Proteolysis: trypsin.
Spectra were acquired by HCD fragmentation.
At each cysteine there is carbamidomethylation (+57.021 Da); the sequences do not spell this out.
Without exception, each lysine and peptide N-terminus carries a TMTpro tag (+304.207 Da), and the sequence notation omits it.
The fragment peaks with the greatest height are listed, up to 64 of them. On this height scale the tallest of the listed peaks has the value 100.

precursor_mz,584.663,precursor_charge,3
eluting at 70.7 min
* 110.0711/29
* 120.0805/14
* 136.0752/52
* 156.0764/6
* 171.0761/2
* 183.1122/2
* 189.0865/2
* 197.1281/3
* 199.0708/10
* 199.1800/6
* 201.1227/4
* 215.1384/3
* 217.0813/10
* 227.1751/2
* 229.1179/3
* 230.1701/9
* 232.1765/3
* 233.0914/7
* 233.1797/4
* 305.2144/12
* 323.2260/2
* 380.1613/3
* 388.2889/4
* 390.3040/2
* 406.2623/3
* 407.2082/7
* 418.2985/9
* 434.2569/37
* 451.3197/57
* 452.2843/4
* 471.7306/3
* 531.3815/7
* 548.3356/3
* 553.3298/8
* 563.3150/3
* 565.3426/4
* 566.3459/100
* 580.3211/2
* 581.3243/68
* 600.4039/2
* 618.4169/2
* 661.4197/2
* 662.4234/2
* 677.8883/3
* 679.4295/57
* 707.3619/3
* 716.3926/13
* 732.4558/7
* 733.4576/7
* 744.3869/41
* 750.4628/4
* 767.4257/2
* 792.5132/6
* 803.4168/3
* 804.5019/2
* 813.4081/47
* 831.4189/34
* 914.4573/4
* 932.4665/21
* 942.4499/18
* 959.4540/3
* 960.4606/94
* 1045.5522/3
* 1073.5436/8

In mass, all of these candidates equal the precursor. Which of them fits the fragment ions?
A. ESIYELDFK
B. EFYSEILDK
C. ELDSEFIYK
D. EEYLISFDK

It's B: EFYSEILDK. b and y ions matched to peaks: 2 for A, 10 for B, 2 for C and 3 for D.

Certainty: very strong
Peaks accounted for: 120.0805 is imm(F), 136.0752 is imm(Y), 189.0865 is internal SE-CO, 199.0708 is internal SE-H2O, 199.1800 is internal IL-CO, 201.1227 is internal LD-CO, 217.0813 is internal SE, 227.1751 is internal IL, 229.1179 is internal LD, 305.2144 is cleaved tag, 406.2623 is a1, 434.2569 is b1, 451.3197 is y1, 548.3356 is y2-H2O, 553.3298 is a2, 563.3150 is b2-H2O, 566.3459 is y2, 581.3243 is b2, 661.4197 is y3-H2O, 679.4295 is y3, 716.3926 is a3, 744.3869 is b3, 792.5132 is y4, 813.4081 is b4-H2O, 831.4189 is b4, 932.4665 is a5, 942.4499 is b5-H2O, 960.4606 is b5, 1045.5522 is a6, 1073.5436 is b6